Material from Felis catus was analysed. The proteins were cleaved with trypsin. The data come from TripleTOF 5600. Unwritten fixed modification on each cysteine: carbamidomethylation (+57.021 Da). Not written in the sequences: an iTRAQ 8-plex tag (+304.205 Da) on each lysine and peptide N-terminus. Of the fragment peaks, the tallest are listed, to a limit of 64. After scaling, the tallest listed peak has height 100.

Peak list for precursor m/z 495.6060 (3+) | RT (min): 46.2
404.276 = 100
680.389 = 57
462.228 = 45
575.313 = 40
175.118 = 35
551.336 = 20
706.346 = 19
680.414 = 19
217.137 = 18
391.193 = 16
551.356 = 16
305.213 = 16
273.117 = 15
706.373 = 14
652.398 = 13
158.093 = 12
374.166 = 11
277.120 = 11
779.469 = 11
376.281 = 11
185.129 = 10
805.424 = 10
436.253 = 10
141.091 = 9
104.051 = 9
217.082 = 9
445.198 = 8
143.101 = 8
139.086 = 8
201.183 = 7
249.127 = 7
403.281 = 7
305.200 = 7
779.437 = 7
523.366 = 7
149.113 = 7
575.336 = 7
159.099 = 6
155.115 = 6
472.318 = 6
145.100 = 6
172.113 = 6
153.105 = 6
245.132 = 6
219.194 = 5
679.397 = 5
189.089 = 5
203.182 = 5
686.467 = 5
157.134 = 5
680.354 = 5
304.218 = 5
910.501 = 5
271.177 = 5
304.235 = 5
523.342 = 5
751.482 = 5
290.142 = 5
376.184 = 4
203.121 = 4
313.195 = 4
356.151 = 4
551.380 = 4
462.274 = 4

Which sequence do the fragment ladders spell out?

The precursor appears at m/z 495.6060 with charge 3+; its neutral mass is 1483.796 Da.

y ions, from the C-terminus, starting at water plus a proton (19.018):
y1 175.118: +156.100 = R
y2 290.142: +115.024 = D
y3 391.193: +101.051 = T
y4 462.228: +71.035 = A
y5 575.313: +113.085 = L/I
y6 706.346: +131.033 = M
y7 805.424: +99.078 = V
The gap from the last y ion to the whole peptide (MH+) is 679.38, which corresponds to a gap of unknown composition

b ions: N-terminus first, starting mass one proton (1.007):
b1 404.276: +403.269 = V with the terminal +304.21
b2 551.356: +147.080 = F
b3 680.389: +129.033 = E
b4 779.469: +99.080 = V
b5 910.501: +131.032 = M

Calculated mass 1483.801 Da; matched peptide VFEVMLATDR. The steps do not tell L from I, so the letters chosen there are not shown by the ladders.

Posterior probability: 99%
Fragment matches:
104.051: immonium M
157.134: int LA-CO
158.093: y1-NH3
175.118: y1
185.129: int LA
217.082: int TD
217.137: int ML-CO
245.132: int ML
273.117: y2-NH3
290.142: y2
305.213: intact tag
374.166: y3-NH3
376.184: int FEV
376.281: a1
391.193: y3
404.276: b1
445.198: y4-NH3
462.228: y4
551.356: b2
575.313: y5
652.398: a3
680.389: b3
706.346: y6
779.469: b4
805.424: y7
910.501: b5